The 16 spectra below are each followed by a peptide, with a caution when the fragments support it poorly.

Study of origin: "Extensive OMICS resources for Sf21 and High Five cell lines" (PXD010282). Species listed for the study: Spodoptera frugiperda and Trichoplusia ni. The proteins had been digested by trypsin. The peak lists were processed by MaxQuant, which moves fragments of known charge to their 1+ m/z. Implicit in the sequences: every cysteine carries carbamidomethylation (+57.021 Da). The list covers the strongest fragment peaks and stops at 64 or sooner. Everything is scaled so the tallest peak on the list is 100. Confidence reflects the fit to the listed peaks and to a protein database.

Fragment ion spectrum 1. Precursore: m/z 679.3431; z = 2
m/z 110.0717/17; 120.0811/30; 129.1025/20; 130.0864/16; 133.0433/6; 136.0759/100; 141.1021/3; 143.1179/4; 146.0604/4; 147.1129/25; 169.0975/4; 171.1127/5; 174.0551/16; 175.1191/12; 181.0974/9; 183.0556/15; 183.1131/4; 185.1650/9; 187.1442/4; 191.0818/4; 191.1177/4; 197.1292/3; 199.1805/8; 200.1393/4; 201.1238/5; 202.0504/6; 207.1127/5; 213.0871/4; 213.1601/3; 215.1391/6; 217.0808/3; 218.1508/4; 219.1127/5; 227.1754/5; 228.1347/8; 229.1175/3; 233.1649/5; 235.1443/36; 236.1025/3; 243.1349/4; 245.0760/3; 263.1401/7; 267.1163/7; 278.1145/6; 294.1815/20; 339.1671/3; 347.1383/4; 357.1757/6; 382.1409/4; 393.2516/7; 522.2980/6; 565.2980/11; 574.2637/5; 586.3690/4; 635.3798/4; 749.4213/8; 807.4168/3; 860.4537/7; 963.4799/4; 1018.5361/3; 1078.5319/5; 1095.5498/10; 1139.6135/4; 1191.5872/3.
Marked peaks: y1 at 147.11, y2 at 294.18, y3 at 393.25, y4 at 522.30, y5 at 635.38, y6 at 749.42, y8 at 1095.55, b2 at 263.14, y1-H2O at 129.10, y1-NH3 at 130.09, y7-NH3 at 860.45, y8-NH3 at 1078.53, a2 at 235.14, NL-CO internal at 200.14, EV-CO internal at 201.12, LE-CO internal at 215.14, NL internal at 228.13, EV internal at 229.12, LE internal at 243.13, NLE-H2O internal at 339.17, W(+31.99)Q internal at 347.14, NLE internal at 357.18, YW(+31.99) internal at 382.14, W(+31.99)QNL internal at 574.26, immonium F at 120.08, immonium Y at 136.08
Proposed peptide: VYW(+31.99)QNLEVFK
Est. probability: 0.90

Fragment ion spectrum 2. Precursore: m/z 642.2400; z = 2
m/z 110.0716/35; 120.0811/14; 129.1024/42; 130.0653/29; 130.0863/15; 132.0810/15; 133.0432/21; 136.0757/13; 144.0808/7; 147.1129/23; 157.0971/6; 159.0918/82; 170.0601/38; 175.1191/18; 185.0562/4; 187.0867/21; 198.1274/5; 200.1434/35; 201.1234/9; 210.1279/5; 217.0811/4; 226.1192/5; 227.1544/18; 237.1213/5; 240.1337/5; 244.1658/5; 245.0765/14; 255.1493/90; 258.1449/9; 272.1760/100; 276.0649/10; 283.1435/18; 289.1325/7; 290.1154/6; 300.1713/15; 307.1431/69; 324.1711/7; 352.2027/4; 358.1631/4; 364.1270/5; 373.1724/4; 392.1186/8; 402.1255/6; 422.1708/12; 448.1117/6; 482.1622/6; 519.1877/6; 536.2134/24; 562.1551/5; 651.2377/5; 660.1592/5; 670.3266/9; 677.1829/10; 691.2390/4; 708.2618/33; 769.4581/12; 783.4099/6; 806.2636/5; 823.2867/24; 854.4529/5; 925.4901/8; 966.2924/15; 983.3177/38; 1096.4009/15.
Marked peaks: y1 at 147.11, y2 at 307.14, y3 at 422.17, y4 at 536.21, y5 at 651.24, y6 at 708.26, y7 at 823.29, y8 at 983.32, y9 at 1096.40, b2 at 300.17, y1-H2O at 129.10, y1-NH3 at 130.09, y2-H2O at 289.13, y2-NH3 at 290.12, y4-NH3 at 519.19, y6-NH3 at 691.24, y7-NH3 at 806.26, y8-NH3 at 966.29, a2 at 272.18, CD internal at 276.06, DGDN internal at 402.13, CDGD internal at 448.11, immonium C(cam) at 133.04, immonium W at 159.09
Proposed peptide: WLCDGDNDCK isolated at M+1
Est. probability: 0.90

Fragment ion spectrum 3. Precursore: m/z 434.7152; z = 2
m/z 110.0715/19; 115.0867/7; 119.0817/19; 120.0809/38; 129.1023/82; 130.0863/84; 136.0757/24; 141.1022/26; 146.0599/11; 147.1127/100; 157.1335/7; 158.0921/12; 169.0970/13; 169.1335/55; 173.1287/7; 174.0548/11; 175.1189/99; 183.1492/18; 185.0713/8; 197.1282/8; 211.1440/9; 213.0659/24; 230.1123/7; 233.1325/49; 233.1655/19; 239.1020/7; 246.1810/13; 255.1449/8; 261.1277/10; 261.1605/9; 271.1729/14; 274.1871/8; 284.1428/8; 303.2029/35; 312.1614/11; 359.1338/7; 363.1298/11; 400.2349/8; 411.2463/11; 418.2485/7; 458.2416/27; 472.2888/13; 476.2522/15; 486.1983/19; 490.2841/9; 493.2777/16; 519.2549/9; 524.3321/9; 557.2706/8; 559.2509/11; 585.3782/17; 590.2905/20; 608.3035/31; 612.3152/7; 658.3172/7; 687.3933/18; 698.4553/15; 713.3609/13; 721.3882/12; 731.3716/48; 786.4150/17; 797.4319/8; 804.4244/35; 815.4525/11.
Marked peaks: y1 at 147.11, y2 at 246.18, y3 at 303.20, y4 at 493.28, y5 at 608.30, y6 at 721.39, b2 at 261.13, y1-H2O at 129.10, y1-NH3 at 130.09, y4-NH3 at 476.25, y5-H2O at 590.29, b2-CH4SO at 197.13, b5-CH4SO at 559.25, b6-CH4SO at 658.32, a2 at 233.13, DW(+3.99)G internal at 363.13
Proposed peptide: M(+15.99)LDW(+3.99)GVK
Est. probability: 0.90

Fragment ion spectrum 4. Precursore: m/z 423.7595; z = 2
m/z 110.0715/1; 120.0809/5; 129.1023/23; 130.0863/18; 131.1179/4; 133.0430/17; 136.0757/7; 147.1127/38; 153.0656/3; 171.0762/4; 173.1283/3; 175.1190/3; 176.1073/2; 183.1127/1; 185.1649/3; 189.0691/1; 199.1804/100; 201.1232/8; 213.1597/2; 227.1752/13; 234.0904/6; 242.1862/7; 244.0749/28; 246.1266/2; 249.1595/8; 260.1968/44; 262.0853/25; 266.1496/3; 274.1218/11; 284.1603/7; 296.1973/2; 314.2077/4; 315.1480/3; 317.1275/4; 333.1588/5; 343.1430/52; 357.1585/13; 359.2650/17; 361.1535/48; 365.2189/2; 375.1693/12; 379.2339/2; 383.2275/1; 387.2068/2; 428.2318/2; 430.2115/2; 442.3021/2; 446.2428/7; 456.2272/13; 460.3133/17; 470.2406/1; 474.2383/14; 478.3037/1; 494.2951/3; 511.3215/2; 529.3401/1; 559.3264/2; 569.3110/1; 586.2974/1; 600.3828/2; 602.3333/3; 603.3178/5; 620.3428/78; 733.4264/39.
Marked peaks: y1 at 147.11, y2 at 260.20, y3 at 359.27, y4 at 460.31, y5 at 620.34, y6 at 733.43, b2 at 227.18, b3 at 387.21, y1-H2O at 129.10, y1-NH3 at 130.09, y2-H2O at 242.19, y4-H2O at 442.30, y5-H2O at 602.33, y5-NH3 at 603.32, b4-H2O at 470.24, b5-H2O at 569.31, a2 at 199.18, TV-CO internal at 173.13, TV-H2O internal at 183.11, VL-CO internal at 185.16, TV internal at 201.12, VL internal at 213.16, CT-CO internal at 234.09, CT-H2O internal at 244.07, LC-CO internal at 246.13, CT internal at 262.09, LC internal at 274.12, TVL-H2O internal at 296.20, TVL internal at 314.21, CTV-H2O internal at 343.14, LCT-H2O internal at 357.16, CTV internal at 361.15, LCT internal at 375.17, LCTV internal at 474.24, immonium C(cam) at 133.04
Proposed peptide: LLCTVLK
Est. probability: 0.99

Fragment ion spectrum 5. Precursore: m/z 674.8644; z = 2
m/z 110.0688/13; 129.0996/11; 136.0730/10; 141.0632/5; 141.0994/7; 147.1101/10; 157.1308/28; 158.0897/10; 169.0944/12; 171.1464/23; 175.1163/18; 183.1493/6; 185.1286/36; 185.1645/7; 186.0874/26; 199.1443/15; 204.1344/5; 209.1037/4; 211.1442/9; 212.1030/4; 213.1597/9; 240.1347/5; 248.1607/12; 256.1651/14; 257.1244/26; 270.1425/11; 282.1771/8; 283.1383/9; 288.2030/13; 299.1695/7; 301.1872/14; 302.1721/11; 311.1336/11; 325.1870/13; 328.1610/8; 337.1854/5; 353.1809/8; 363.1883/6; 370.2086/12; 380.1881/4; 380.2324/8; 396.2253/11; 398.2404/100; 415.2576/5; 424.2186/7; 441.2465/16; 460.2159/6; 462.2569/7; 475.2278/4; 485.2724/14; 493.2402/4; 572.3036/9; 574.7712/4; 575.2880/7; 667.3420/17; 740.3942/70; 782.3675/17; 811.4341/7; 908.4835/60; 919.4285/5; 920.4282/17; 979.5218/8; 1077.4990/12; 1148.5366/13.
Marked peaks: y2 at 204.13, y3 at 301.19, y4 at 398.24, y5 at 485.27, y6 at 572.30, y8 at 740.39, y9 at 811.43, y10 at 908.48, y11 at 979.52, b2 at 185.13, b3 at 256.17, b4 at 370.21, b5 at 441.25, y4-H2O at 380.23, b4-NH3 at 353.18, b5-NH3 at 424.22, AN internal at 186.09, APA internal at 240.13, ANA internal at 257.12, NAP internal at 283.14, LAN internal at 299.17, APAP internal at 337.19
Proposed peptide: ALANAPAPASSPPGK
Est. probability: 0.99

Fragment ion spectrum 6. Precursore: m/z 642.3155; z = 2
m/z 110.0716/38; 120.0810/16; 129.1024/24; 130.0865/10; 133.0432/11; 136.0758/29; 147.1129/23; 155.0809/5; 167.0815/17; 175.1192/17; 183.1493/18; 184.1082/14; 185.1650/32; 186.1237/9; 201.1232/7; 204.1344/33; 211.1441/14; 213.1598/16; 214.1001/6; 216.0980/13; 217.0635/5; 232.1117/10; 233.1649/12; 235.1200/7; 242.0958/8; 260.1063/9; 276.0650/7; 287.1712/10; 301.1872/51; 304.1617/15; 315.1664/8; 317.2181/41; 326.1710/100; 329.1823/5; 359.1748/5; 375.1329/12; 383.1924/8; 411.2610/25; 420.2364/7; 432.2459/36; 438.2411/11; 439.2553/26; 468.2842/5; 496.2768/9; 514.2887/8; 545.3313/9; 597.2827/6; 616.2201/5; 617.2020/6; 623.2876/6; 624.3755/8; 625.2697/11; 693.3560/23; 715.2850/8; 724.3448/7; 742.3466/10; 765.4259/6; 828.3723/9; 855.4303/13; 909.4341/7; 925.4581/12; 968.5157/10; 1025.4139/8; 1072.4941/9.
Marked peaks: y1 at 147.11, y2 at 204.13, y3 at 301.19, y7 at 765.43, y8 at 925.46, b2 at 260.11, b3 at 359.17, y1-H2O at 129.10, y1-NH3 at 130.09, y2-H2O at 186.12, y4-H2O at 420.24, b2-H2O at 242.10, b5-H2O at 616.22, b5-NH3 at 617.20, b6-H2O at 715.29, b7-H2O at 828.37, a2 at 232.11, VCD internal at 375.13, immonium H at 110.07, immonium C(cam) at 133.04
Proposed peptide: QMVCDVLHPGK
Est. probability: 0.99

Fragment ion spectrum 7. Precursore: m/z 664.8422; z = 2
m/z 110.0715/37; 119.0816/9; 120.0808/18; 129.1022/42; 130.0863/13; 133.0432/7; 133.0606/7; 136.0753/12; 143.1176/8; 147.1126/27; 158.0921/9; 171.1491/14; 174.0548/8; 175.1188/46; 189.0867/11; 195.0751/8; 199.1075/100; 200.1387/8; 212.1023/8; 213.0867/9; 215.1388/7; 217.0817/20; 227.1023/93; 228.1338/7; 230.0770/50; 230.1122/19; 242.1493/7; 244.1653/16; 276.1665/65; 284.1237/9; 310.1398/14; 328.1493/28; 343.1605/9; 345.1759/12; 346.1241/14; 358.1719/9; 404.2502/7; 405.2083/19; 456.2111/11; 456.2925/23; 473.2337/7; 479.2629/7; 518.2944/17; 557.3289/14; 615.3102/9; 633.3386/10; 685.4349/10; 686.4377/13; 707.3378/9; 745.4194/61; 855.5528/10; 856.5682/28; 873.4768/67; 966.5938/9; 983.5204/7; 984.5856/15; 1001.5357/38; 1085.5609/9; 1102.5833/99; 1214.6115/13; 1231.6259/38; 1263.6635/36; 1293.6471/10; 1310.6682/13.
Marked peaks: y1 at 175.12, y2 at 276.17, y3 at 405.21, y4 at 518.29, y6 at 745.42, y7 at 873.48, y8 at 1001.54, y9 at 1102.58, y10 at 1231.63, b2 at 227.10, b3 at 328.15, b4 at 456.21, y1-NH3 at 158.09, y5-NH3 at 615.31, y8-H2O at 983.52, y9-NH3 at 1085.56, b3-H2O at 310.14, a2 at 199.11, LN-CO internal at 200.14, TQ-H2O internal at 212.10, LN internal at 228.13, TQ internal at 230.11, QL internal at 242.15, TQQ internal at 358.17
Proposed peptide: PETQQLNLETR
Est. probability: 0.99

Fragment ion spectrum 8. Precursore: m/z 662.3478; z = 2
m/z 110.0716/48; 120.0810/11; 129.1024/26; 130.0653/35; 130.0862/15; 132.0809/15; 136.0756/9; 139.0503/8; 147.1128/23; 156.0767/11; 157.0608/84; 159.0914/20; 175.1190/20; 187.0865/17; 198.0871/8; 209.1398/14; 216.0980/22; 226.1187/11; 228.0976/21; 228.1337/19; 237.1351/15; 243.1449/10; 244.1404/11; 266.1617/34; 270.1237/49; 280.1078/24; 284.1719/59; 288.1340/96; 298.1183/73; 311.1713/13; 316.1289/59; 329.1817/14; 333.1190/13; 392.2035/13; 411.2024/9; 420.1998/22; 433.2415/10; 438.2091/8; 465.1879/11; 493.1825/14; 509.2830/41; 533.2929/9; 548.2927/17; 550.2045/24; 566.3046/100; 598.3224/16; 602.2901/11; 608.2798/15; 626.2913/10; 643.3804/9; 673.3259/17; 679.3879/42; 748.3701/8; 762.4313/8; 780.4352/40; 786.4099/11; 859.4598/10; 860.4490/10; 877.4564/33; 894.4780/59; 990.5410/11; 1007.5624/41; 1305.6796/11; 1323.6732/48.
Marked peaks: y1 at 147.11, y2 at 284.17, y4 at 509.28, y5 at 566.30, y6 at 679.39, y7 at 780.44, y8 at 894.48, y9 at 1007.56, b2 at 316.13, y1-H2O at 129.10, y1-NH3 at 130.09, y2-H2O at 266.16, y7-H2O at 762.43, y8-NH3 at 877.46, y9-NH3 at 990.54, b2-H2O at 298.12, b3-H2O at 411.20, b5-H2O at 626.29, a2 at 288.13, NT-H2O internal at 198.09, NT internal at 216.10, PQ internal at 226.12, LN internal at 228.13, LNT-H2O internal at 311.17, LNT internal at 329.18, GPQH internal at 420.20, immonium H at 110.07, immonium W at 159.09
Proposed peptide: EWLNTLGPQHK isolated at M+1
Est. probability: 0.99

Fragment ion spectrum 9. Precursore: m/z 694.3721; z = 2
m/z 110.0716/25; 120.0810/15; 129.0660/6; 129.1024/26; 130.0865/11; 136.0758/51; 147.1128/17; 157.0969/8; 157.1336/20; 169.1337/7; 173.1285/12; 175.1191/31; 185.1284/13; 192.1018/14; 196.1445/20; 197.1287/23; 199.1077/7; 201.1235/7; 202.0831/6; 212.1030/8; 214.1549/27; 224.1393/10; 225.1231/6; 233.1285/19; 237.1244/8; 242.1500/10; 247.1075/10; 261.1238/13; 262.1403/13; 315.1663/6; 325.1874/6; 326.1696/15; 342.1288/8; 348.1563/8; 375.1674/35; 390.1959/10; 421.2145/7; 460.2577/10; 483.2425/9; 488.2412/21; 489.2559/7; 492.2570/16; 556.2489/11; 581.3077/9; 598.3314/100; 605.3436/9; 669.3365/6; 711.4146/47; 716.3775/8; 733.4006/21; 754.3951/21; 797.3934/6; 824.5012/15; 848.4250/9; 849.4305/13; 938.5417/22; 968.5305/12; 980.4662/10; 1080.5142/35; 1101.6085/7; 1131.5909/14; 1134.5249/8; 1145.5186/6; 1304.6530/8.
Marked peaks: y1 at 175.12, y6 at 598.33, y7 at 711.41, y8 at 824.50, y9 at 938.54, y10 at 1101.61, y6-NH3 at 581.31, SPY internal at 348.16, PYN internal at 375.17, immonium Y at 136.08
Proposed peptide: TSPYNILPPASAR isolated at M+1
Est. probability: 0.99

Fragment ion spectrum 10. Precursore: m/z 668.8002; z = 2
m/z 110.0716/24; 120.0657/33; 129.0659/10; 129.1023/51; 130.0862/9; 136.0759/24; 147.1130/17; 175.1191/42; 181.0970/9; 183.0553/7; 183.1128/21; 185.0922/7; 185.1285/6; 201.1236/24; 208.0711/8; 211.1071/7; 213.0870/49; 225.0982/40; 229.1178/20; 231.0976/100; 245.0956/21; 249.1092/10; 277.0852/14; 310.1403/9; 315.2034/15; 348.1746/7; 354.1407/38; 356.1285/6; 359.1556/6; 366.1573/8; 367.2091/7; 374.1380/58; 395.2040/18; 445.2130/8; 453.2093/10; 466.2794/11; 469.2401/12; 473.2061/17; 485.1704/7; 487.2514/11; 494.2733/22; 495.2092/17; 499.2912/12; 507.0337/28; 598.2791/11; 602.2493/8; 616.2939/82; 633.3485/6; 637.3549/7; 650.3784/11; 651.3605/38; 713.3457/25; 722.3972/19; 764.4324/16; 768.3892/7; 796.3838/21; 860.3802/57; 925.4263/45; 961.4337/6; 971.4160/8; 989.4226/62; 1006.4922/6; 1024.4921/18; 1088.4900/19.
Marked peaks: y1 at 120.07, y2 at 249.11, y3 at 348.17, b5 at 487.25, b6 at 616.29, b7 at 713.35, b8 at 860.38, b9 at 989.42, b9 2+ at 495.21, b10 at 1088.49, y2-H2O at 231.10, b5-H2O at 469.24, b6-H2O at 598.28, b8-CH4SO at 796.38, b9-CH4SO at 925.43, b9-H2O at 971.42, b10-CH4SO at 1024.49, a9 at 961.43, EPM(+15.99)-H2O internal at 356.13, TGAE internal at 359.16, EPM(+15.99) internal at 374.14, PM(+15.99)EV internal at 473.21, PM(+15.99)EVE internal at 602.25
Proposed peptide: KTGAEEPM(+15.99)EVET
Est. probability: 0.98

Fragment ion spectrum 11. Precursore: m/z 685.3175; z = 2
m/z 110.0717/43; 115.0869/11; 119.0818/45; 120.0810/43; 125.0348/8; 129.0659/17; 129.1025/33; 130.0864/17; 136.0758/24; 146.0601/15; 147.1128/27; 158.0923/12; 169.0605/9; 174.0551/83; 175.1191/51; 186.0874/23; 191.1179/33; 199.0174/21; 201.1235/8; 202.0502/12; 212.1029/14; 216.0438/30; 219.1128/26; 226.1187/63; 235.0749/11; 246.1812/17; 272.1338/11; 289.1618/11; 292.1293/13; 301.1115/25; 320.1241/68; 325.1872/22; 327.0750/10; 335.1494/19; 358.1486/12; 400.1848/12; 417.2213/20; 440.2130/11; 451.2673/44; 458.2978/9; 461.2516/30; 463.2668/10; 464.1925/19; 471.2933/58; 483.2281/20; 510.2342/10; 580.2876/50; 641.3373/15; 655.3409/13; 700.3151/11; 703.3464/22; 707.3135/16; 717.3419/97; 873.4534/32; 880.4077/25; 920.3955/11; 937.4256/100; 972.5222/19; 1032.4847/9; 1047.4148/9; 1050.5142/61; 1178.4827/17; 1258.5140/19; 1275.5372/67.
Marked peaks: y1 at 175.12, y2 at 289.16, y3 at 417.22, y4 at 580.29, y5 at 717.34, y6 at 880.41, y7 at 937.43, y8 at 1050.51, b2 at 320.12, y1-NH3 at 158.09, y2-NH3 at 272.13, y5-NH3 at 700.32, y7-NH3 at 920.40, b9-NH3 at 1178.48, a2 at 292.13, GYH internal at 358.15, YHY internal at 464.19, immonium H at 110.07, immonium Y at 136.08
Proposed peptide: TW(+31.99)LGYHYQNR
Est. probability: 0.90

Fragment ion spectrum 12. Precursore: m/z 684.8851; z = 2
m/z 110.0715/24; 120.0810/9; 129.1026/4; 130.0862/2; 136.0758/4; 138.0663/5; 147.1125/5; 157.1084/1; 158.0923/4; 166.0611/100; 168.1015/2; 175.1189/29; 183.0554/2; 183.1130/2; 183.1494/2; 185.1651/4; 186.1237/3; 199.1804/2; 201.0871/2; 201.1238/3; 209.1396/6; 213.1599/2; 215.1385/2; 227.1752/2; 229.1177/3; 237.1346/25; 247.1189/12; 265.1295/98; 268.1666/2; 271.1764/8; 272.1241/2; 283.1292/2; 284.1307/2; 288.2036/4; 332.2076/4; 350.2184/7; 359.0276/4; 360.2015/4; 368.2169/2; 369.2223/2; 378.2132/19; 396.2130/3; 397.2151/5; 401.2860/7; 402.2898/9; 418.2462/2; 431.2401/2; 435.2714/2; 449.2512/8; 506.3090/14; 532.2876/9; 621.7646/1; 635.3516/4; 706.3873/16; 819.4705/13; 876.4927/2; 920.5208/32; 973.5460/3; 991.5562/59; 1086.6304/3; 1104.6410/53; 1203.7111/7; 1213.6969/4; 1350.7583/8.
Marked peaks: y1 at 175.12, y2 at 288.20, y3 at 435.27, y4 at 506.31, y5 at 635.35, y6 at 706.39, y7 at 819.47, y8 at 920.52, y9 at 991.56, y10 at 1104.64, y11 at 1203.71, b1 at 166.06, b2 at 265.13, b3 at 378.21, b4 at 449.25, y1-H2O at 157.11, y1-NH3 at 158.09, y2-NH3 at 271.18, y3-NH3 at 418.25, y9-H2O at 973.55, y10-H2O at 1086.63, b2-H2O at 247.12, b3-H2O at 360.20, b4-H2O at 431.24, b5-H2O at 532.29, a1 at 138.07, a2 at 237.13, a3 at 350.22, VI-CO internal at 185.17, AE internal at 201.09, VI internal at 213.16, TL internal at 215.14, AEA internal at 272.12, immonium H at 110.07, immonium F at 120.08
Proposed peptide: (+27.99)-HVIATLAEAFLR
Est. probability: 0.90

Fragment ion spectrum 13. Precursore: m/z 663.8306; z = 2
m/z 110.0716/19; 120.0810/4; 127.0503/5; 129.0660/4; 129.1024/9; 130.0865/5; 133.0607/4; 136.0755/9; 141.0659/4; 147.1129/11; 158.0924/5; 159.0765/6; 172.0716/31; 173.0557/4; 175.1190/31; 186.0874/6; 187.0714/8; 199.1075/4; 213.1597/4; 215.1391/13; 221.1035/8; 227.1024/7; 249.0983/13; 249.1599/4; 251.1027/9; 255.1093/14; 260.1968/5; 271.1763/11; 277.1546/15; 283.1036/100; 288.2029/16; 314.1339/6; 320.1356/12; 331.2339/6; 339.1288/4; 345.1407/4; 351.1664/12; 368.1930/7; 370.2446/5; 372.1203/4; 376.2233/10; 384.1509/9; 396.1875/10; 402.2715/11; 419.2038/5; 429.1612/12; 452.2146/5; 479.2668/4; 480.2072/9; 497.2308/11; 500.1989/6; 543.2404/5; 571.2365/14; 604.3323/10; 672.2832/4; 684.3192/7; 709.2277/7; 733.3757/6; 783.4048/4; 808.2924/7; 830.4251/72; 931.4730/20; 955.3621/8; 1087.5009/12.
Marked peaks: y1 at 147.11, y2 at 260.20, y3 at 331.23, y4 at 402.27, y6 at 604.33, y7 at 733.38, y8 at 830.43, y9 at 931.47, b3 at 283.10, b4 at 396.19, b5 at 497.23, y1-H2O at 129.10, y1-NH3 at 130.09, b5-NH3 at 480.21, a2 at 127.05, a3 at 255.11, a4 at 368.19, GQ-CO internal at 158.09, DA-CO internal at 159.08, GQ internal at 186.09, DA internal at 187.07, TP internal at 199.11, IT internal at 215.14, PE internal at 227.10, PES internal at 314.13, SDAA internal at 345.14, PESD internal at 429.16, PESDA internal at 500.20, PESDAA internal at 571.24
Proposed peptide: D(-18.01)GQITPESDAALK
Est. probability: 0.70
Next best: other [0.30]

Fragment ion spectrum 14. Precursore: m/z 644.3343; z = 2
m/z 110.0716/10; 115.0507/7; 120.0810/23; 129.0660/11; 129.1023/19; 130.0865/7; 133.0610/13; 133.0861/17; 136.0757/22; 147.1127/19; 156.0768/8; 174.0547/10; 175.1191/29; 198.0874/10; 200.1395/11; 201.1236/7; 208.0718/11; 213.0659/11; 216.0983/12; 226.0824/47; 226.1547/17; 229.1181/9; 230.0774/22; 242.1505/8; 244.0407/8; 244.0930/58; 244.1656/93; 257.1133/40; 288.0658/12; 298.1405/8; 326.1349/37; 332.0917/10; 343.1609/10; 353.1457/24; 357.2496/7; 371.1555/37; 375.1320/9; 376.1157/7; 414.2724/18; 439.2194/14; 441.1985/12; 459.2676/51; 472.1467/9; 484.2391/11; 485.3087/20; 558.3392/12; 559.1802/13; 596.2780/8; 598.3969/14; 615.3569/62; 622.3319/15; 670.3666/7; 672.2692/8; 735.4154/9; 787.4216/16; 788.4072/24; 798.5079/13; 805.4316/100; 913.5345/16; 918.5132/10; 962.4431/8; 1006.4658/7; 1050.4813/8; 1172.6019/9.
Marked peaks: y1 at 147.11, y2 at 244.17, y3 at 357.25, y4 at 414.27, y5 at 485.31, y6 at 598.40, y8 at 798.51, y9 at 913.53, b2 at 244.09, b3 at 375.13, y1-H2O at 129.10, y1-NH3 at 130.09, y2-H2O at 226.15, b2-H2O at 226.08, b4-H2O at 472.15, b5-H2O at 559.18, b6-H2O at 672.27, a2 at 216.10, LAG internal at 242.15
Proposed peptide: (+27.99)-SQMDSLLAGLPK
Est. probability: 0.90

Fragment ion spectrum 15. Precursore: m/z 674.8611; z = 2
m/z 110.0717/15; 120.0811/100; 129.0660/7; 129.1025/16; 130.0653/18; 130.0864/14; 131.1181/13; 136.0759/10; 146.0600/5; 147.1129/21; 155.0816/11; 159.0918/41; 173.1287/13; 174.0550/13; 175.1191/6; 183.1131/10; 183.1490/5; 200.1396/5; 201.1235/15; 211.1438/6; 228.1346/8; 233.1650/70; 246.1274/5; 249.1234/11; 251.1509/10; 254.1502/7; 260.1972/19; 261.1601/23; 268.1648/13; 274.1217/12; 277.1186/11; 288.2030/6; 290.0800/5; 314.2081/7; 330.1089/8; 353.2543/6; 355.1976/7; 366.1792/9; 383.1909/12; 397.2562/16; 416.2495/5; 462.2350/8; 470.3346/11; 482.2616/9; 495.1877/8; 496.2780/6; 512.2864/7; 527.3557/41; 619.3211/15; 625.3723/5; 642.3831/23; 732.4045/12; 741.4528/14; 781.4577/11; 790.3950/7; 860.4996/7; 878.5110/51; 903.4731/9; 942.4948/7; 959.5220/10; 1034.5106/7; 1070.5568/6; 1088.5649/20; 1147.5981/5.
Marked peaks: y1 at 147.11, y2 at 260.20, y4 at 470.33, y5 at 527.36, y6 at 642.38, y7 at 741.45, y8 at 959.52, y9 at 1088.56, b2 at 261.16, y1-H2O at 129.10, y1-NH3 at 130.09, y8-NH3 at 942.49, y9-H2O at 1070.56, a2 at 233.17, GP internal at 155.08, PL-CO internal at 183.15, PL internal at 211.14, FE-CO internal at 249.12, GPL internal at 268.16, FE internal at 277.12, DGPL internal at 383.19, FEW(+31.99) internal at 495.19, immonium F at 120.08, immonium W at 159.09
Proposed peptide: LFEW(+31.99)VDGPLIK
Est. probability: 0.90

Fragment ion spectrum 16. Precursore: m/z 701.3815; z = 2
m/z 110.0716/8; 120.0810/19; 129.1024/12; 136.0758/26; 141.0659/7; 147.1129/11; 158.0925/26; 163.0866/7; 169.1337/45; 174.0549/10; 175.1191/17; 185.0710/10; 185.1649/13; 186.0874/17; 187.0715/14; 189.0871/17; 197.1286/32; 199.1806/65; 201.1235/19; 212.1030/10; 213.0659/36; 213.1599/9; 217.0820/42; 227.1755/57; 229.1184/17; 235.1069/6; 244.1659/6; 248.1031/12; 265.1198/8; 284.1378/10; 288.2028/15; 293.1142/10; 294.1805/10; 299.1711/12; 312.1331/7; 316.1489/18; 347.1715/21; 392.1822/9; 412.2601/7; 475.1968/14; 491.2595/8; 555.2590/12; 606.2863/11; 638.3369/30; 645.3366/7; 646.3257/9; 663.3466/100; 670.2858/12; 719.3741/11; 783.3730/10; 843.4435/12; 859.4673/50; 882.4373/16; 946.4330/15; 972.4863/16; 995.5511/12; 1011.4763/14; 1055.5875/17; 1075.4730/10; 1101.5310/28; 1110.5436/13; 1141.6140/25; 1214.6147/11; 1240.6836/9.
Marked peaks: y1 at 147.11, y6 at 663.35, y8 at 859.47, y10 at 1055.59, b2 at 248.10, b3 at 347.17, b11 at 1141.61, y1-H2O at 129.10, y4-H2O at 491.26, y6-H2O at 645.34, y6-NH3 at 646.33, a1 at 163.09, PVP internal at 294.18, immonium F at 120.08
Proposed peptide: W(+3.99)GVPVPVPGFTNK
Est. probability: 0.90